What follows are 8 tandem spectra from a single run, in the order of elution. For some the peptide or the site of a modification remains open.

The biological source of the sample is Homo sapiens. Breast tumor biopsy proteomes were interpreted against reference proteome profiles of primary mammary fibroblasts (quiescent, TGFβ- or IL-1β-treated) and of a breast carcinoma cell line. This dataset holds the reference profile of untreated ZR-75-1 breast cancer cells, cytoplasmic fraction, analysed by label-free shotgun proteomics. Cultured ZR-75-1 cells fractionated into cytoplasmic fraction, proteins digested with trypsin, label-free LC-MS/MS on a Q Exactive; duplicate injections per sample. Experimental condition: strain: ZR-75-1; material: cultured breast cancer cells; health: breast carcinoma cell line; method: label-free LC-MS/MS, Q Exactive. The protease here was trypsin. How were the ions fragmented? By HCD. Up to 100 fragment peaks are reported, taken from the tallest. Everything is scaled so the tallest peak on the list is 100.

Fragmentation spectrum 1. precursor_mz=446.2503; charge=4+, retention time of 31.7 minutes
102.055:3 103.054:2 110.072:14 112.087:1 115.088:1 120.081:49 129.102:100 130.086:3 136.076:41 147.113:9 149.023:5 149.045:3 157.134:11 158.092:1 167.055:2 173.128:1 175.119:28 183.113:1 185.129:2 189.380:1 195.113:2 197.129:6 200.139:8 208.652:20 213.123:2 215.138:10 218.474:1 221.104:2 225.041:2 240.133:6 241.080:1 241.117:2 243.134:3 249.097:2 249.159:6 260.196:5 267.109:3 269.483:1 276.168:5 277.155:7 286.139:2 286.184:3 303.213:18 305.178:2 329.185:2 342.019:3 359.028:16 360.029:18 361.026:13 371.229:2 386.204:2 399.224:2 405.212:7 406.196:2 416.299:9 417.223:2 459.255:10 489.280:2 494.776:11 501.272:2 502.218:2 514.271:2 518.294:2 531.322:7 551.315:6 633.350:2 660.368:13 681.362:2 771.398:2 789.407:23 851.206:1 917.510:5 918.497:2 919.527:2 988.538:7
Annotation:
| m/z | ion |
|---|---|
| 175.12 | y1 |
| 303.21 | y2 |
| 416.30 | y3 |
| 208.65 | y3++ |
| 531.32 | y4 |
| 660.37 | y5 |
| 789.41 | y6 |
| 917.51 | y7 |
| 459.26 | y7++ |
| 988.54 | y8 |
| 494.78 | y8++ |
| 551.32 | y9++ |
| 276.17 | b2 |
| 405.21 | b3 |
| 518.29 | b4 |
| 681.36 | b5 |
| 158.09 | y1-NH3 |
| 286.18 | y2-NH3 |
| 200.14 | y3-NH3++ |
| 771.40 | y6-H2O |
| 386.20 | y6-H2O++ |
| 501.27 | b4-NH3 |
| 157.13 | internal LA-CO |
| 185.13 | internal LA |
| 215.14 | internal EL-CO |
| 243.13 | internal EL |
| 249.16 | internal LY-CO |
| 277.16 | internal LY |
| 371.23 | internal KEL |
| 406.20 | internal ELY |
| 102.06 | immonium E |
| 112.09 | immonium R-NH3 |
| 120.08 | immonium F |
| 136.08 | immonium Y |
First choice: FKELYLAKEEDLKR - confident, 98%

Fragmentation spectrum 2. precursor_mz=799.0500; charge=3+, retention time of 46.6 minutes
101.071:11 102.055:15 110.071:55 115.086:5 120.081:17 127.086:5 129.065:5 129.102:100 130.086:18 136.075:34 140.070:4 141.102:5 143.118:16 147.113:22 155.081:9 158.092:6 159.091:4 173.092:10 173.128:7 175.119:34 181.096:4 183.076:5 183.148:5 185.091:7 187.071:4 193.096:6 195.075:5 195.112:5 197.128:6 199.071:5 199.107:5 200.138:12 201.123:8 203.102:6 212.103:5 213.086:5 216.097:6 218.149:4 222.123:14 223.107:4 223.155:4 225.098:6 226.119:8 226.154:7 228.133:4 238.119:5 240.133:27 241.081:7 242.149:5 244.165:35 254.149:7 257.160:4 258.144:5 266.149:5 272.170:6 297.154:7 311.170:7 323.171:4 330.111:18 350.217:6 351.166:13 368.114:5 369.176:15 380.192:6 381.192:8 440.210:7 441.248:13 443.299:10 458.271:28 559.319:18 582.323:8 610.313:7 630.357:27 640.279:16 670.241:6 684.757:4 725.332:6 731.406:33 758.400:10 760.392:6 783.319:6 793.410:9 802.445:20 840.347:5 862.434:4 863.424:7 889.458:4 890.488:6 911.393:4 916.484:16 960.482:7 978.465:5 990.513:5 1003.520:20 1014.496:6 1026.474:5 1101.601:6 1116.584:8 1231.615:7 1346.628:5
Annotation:
| m/z | ion |
|---|---|
| 175.12 | y1 |
| 458.27 | y4 |
| 559.32 | y5 |
| 630.36 | y6 |
| 731.41 | y7 |
| 802.45 | y8 |
| 916.48 | y9 |
| 1003.52 | y10 |
| 1116.58 | y11 |
| 1231.62 | y12 |
| 978.47 | y19++ |
| 240.13 | b2 |
| 369.18 | b3 |
| 185.09 | b3++ |
| 440.21 | b4 |
| 610.31 | b6 |
| 640.28 | b12++ |
| 158.09 | y1-NH3 |
| 257.16 | y2-NH3 |
| 441.25 | y4-NH3 |
| 222.12 | b2-H2O |
| 223.11 | b2-NH3 |
| 351.17 | b3-H2O |
| 297.15 | b6-NH3++ |
| 582.32 | a6 |
| 242.15 | internal AGL |
| 258.14 | internal GLS |
| 101.07 | immonium Q |
| 102.06 | immonium E |
| 110.07 | immonium H |
First choice: (pyro)-QKEAGLSQSHDDLSNATATPSVR - probable, 90%

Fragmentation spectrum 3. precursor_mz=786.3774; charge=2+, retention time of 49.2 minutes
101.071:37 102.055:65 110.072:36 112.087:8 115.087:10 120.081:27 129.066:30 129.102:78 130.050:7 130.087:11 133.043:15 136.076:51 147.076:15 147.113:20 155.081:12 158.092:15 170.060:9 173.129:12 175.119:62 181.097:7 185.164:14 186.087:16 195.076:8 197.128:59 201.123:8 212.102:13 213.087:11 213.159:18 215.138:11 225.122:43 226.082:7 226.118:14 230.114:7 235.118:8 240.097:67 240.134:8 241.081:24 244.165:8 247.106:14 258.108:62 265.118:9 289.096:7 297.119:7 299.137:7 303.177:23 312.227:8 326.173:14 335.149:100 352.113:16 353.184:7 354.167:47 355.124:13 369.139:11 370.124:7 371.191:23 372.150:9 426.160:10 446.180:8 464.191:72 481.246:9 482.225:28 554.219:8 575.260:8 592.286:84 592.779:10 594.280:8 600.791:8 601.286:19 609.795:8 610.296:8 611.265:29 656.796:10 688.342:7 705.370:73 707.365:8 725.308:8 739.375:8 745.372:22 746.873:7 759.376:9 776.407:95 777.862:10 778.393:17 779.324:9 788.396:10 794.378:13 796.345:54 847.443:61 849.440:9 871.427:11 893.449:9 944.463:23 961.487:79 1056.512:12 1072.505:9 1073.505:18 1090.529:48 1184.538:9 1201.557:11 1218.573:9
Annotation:
| m/z | ion |
|---|---|
| 175.12 | y1 |
| 335.15 | y2 |
| 464.19 | y3 |
| 592.29 | y4 |
| 705.37 | y5 |
| 776.41 | y6 |
| 847.44 | y7 |
| 961.49 | y8 |
| 481.25 | y8++ |
| 1090.53 | y9 |
| 609.80 | y10++ |
| 225.12 | b2 |
| 354.17 | b3 |
| 482.23 | b4 |
| 611.27 | b5 |
| 725.31 | b6 |
| 796.35 | b7 |
| 158.09 | y1-NH3 |
| 446.18 | y3-H2O |
| 575.26 | y4-NH3 |
| 688.34 | y5-NH3 |
| 759.38 | y6-NH3 |
| 944.46 | y8-NH3 |
| 1073.51 | y9-NH3 |
| 1201.56 | y10-NH3 |
| 600.79 | y10-H2O++ |
| 601.29 | y10-NH3++ |
| 779.32 | b7-NH3 |
| 610.30 | b11-H2O++ |
| 197.13 | a2 |
| 326.17 | a3 |
| 777.86 | precursor-NH3++ |
| 186.09 | internal NA |
| 230.11 | internal EQ-CO |
| 240.10 | internal EQ-H2O |
| 258.11 | internal EQ |
| 353.18 | internal LEQ-H2O |
| 371.19 | internal LEQ |
| 372.15 | internal QEN |
| 101.07 | immonium Q |
| 102.06 | immonium E |
| 112.09 | immonium R-NH3 |
| 133.04 | immonium C(cam) |
First choice: (pyro)-QLEQENAALKEC(cam)R - confident, 99%

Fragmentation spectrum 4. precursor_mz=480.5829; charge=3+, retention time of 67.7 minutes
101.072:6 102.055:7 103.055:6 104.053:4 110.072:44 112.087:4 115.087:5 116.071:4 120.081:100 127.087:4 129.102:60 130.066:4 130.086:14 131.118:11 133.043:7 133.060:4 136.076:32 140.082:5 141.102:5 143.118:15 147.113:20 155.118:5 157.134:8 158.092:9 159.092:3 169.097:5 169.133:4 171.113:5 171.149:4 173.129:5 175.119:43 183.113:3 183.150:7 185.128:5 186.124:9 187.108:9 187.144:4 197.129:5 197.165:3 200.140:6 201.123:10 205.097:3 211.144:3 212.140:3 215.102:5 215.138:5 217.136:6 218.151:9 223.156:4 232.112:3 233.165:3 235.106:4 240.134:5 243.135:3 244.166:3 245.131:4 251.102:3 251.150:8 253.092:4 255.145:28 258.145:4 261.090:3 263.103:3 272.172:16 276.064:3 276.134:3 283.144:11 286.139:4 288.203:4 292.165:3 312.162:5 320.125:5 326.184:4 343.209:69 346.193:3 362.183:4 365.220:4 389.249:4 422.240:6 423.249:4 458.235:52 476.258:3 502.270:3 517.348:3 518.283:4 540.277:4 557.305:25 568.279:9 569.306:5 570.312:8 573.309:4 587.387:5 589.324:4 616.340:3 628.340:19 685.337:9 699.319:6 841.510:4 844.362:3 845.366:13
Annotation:
| m/z | ion |
|---|---|
| 175.12 | y1 |
| 272.17 | y2 |
| 343.21 | y3 |
| 458.24 | y4 |
| 557.31 | y5 |
| 628.34 | y6 |
| 568.28 | b4 |
| 699.32 | b5 |
| 158.09 | y1-NH3 |
| 255.15 | y2-NH3 |
| 326.18 | y3-NH3 |
| 540.28 | y5-NH3 |
| 283.14 | a2 |
| 141.10 | internal AP-CO |
| 143.12 | internal AV-CO |
| 157.13 | internal LA-CO |
| 169.10 | internal AP |
| 171.11 | internal AV |
| 185.13 | internal LA |
| 187.11 | internal VD-CO |
| 215.10 | internal VD |
| 217.14 | internal ML-CO |
| 240.13 | internal KE-H2O |
| 245.13 | internal ML |
| 258.15 | internal KE |
| 261.09 | internal EM |
| 286.14 | internal AVD |
| 292.17 | internal YK |
| 502.27 | internal KEML |
| 102.06 | immonium E |
| 104.05 | immonium M |
| 112.09 | immonium R-NH3 |
| 120.08 | immonium F |
| 136.08 | immonium Y |
First choice: FYKEMLAVDAPR - confident, 99%

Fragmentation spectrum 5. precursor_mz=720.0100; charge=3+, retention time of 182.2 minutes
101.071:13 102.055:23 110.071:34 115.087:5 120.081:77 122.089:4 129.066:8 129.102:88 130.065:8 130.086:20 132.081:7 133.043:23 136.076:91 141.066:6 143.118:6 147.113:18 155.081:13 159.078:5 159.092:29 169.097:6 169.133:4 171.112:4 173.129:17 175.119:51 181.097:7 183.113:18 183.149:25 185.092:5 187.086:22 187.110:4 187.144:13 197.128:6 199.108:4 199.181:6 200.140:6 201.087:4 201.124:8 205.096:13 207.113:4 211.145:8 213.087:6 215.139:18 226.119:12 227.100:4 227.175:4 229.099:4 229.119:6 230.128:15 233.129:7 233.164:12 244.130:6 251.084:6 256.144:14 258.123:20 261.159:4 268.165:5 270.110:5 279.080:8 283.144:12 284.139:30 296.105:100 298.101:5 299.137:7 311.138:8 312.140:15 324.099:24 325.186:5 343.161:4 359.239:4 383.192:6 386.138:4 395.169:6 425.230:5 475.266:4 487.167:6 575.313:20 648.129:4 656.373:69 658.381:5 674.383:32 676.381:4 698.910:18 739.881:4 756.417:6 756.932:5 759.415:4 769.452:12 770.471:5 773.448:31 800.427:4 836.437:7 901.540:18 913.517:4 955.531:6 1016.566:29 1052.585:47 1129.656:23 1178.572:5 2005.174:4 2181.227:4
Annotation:
| m/z | ion |
|---|---|
| 175.12 | y1 |
| 575.31 | y5 |
| 674.38 | y6 |
| 773.45 | y7 |
| 901.54 | y8 |
| 1016.57 | y9 |
| 1129.66 | y10 |
| 698.91 | y13++ |
| 756.42 | y14++ |
| 836.44 | y15++ |
| 324.10 | b2 |
| 487.17 | b3 |
| 656.37 | y6-H2O |
| 133.04 | a1 |
| 296.11 | a2 |
| 268.17 | internal GPI |
| 270.11 | internal N(deam)GP |
| 383.19 | internal N(deam)GPI |
| 136.08 | immonium Y |
First choice: C(cam)YYC(cam)N(deam)GPILDKVVTALDR - probable, 90%

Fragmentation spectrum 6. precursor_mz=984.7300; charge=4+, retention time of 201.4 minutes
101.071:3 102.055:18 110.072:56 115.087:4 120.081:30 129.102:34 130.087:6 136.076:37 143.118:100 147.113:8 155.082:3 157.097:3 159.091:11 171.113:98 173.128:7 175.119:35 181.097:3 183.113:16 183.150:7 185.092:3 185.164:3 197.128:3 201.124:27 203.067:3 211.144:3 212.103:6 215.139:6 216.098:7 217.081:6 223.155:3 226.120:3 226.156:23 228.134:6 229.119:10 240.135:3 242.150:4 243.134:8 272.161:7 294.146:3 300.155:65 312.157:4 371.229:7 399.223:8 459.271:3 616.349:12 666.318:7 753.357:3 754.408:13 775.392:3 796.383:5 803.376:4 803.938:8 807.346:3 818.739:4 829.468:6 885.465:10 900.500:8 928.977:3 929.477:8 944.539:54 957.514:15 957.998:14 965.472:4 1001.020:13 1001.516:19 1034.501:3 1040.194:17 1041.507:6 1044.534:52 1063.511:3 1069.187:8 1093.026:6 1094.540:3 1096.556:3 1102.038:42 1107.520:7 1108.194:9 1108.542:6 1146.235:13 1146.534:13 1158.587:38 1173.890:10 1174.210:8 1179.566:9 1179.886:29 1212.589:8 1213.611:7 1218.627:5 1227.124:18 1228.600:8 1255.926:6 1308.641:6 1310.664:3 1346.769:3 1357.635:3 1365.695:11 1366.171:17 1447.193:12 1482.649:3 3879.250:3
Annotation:
| m/z | ion |
|---|---|
| 175.12 | y1 |
| 459.27 | y8++ |
| 616.35 | y11++ |
| 754.41 | y13++ |
| 803.94 | y14++ |
| 885.47 | y15++ |
| 928.98 | y16++ |
| 957.51 | y17++ |
| 1001.02 | y18++ |
| 1044.53 | y19++ |
| 1102.04 | y20++ |
| 1158.59 | y21++ |
| 1227.12 | y22++ |
| 1308.64 | y23++ |
| 1365.70 | y24++ |
| 1447.19 | y25++ |
| 1040.19 | y27+++ |
| 1069.19 | y28+++ |
| 1107.52 | y29+++ |
| 1179.57 | y31+++ |
| 1212.59 | y32+++ |
| 171.11 | b2 |
| 300.16 | b3 |
| 399.22 | b4 |
| 1482.65 | b13 |
| 829.47 | y7-NH3 |
| 900.50 | y8-NH3 |
| 1093.03 | y20-H2O++ |
| 143.12 | a2 |
| 272.16 | a3 |
| 371.23 | a4 |
| 157.10 | internal SP-CO |
| 173.13 | internal VT-CO |
| 183.11 | internal VT-H2O |
| 185.09 | internal SP |
| 201.12 | internal VT |
| 203.07 | internal DS |
| 215.14 | internal LE-CO |
| 216.10 | internal NT |
| 217.08 | internal TD |
| 226.16 | internal PK |
| 229.12 | internal EV |
| 243.13 | internal LE |
| 102.06 | immonium E |
| 110.07 | immonium H |
| 120.08 | immonium F |
| 136.08 | immonium Y |
| 929.48 | y16++ M+1 |
| 1001.52 | y18++ M+1 |
First choice: GLEVTDDSPKYNYHLDSSGSYVFENTVATVMALRR via the M+1 peak - probable, 90%

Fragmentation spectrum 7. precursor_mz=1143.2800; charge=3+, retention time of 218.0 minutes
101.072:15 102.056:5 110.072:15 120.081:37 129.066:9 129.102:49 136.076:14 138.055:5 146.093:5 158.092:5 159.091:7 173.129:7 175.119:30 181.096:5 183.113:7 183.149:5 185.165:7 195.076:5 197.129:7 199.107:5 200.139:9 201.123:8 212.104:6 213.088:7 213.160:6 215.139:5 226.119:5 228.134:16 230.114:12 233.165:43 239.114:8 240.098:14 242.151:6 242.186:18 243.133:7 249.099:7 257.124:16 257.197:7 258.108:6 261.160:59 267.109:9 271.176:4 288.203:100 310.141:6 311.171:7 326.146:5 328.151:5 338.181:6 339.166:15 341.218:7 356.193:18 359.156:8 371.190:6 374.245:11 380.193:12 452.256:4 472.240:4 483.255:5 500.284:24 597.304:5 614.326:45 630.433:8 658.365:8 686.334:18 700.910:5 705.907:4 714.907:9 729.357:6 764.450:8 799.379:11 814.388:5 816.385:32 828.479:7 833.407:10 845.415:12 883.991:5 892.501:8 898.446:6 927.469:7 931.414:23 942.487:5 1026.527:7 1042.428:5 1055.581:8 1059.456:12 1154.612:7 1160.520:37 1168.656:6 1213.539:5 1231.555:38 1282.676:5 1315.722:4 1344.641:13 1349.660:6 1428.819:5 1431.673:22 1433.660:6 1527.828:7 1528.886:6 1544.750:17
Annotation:
| m/z | ion |
|---|---|
| 175.12 | y1 |
| 288.20 | y2 |
| 500.28 | y4 |
| 614.33 | y5 |
| 729.36 | y6 |
| 816.39 | y7 |
| 931.41 | y8 |
| 1160.52 | y10 |
| 1231.56 | y11 |
| 1344.64 | y12 |
| 1431.67 | y13 |
| 1544.75 | y14 |
| 261.16 | b2 |
| 374.25 | b3 |
| 630.43 | b5 |
| 1315.72 | b11 |
| 658.37 | b11++ |
| 1428.82 | b12 |
| 714.91 | b12++ |
| 764.45 | b13++ |
| 828.48 | b14++ |
| 892.50 | b15++ |
| 158.09 | y1-NH3 |
| 271.18 | y2-NH3 |
| 483.26 | y4-NH3 |
| 597.30 | y5-NH3 |
| 1213.54 | y11-H2O |
| 705.91 | b12-H2O++ |
| 883.99 | b15-NH3++ |
| 233.17 | a2 |
| 173.13 | internal LS-CO |
| 181.10 | internal PT-H2O |
| 183.11 | internal LS-H2O |
| 185.17 | internal LV-CO |
| 199.11 | internal PT |
| 200.14 | internal VQ-CO |
| 201.12 | internal LS |
| 212.10 | internal NP |
| 213.09 | internal PD |
| 213.16 | internal LV |
| 215.14 | internal EL-CO |
| 228.13 | internal VQ |
| 230.11 | internal TQ |
| 240.10 | internal QE-H2O |
| 242.19 | internal LK |
| 243.13 | internal EL |
| 257.12 | internal QQ |
| 257.20 | internal KK |
| 258.11 | internal QE |
| 310.14 | internal PTE-H2O |
| 328.15 | internal PTE |
| 341.22 | internal LVQ |
| 356.19 | internal VQQ |
| 359.16 | internal ETQ |
| 371.19 | internal QEL |
| 472.24 | internal TQEL |
| 101.07 | immonium Q |
| 102.06 | immonium E |
| 120.08 | immonium F |
First choice: LFLKKPTETQELVQQVLSLATQDSDNPDLR via the M+1 peak - probable, 90%

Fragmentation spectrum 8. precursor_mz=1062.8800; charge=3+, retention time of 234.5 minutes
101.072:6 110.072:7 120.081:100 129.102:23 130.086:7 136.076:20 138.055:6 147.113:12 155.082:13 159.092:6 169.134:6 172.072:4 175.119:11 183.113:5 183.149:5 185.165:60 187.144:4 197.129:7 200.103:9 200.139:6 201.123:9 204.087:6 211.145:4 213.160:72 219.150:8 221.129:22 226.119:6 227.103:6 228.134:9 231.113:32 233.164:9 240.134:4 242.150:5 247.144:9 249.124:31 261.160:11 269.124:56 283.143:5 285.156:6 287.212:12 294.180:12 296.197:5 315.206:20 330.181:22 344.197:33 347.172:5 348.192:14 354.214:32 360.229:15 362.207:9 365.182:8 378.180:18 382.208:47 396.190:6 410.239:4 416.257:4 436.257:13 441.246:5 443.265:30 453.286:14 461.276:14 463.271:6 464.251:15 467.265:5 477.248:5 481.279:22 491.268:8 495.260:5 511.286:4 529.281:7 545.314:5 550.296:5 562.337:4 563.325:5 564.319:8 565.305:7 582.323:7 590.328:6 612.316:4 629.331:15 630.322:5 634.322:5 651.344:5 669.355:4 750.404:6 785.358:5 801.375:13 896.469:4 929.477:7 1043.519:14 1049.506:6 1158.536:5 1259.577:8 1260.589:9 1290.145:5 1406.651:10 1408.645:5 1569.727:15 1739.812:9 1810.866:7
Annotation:
| m/z | ion |
|---|---|
| 147.11 | y1 |
| 294.18 | y2 |
| 441.25 | y3 |
| 221.13 | y3++ |
| 629.33 | y5 |
| 801.38 | y7 |
| 929.48 | y8 |
| 1043.52 | y9 |
| 1158.54 | y10 |
| 1259.58 | y11 |
| 1406.65 | y12 |
| 1569.73 | y13 |
| 785.36 | y13++ |
| 1739.81 | y15 |
| 1810.87 | y16 |
| 1049.51 | y19++ |
| 213.16 | b2 |
| 360.23 | b3 |
| 461.28 | b4 |
| 129.10 | y1-H2O |
| 130.09 | y1-NH3 |
| 443.27 | b4-H2O |
| 590.33 | b5-H2O |
| 185.17 | a2 |
| 228.13 | internal VAG |
| 242.15 | internal AGI |
| 269.12 | internal PGN |
| 285.16 | internal GNL |
| 344.20 | internal LFT-H2O |
| 362.21 | internal LFT |
| 378.18 | internal FTF-H2O |
| 382.21 | internal PGNL |
| 396.19 | internal FTF |
| 481.28 | internal PGNLV |
| 582.32 | internal PGNLVT |
| 120.08 | immonium F |
| 136.08 | immonium Y |
| 1260.59 | y11 M+1 |
First choice: VLFTFPGNLVTSVAGIYFTDNKGDTSFFK via the M+1 peak - likely, 80%; or VLFTFPGN(deam)LVTSVAGIYFTDNKGDTSFFK - unlikely, 10%
A deamidated peptide is hard to tell from a heavier isotope of the unmodified one.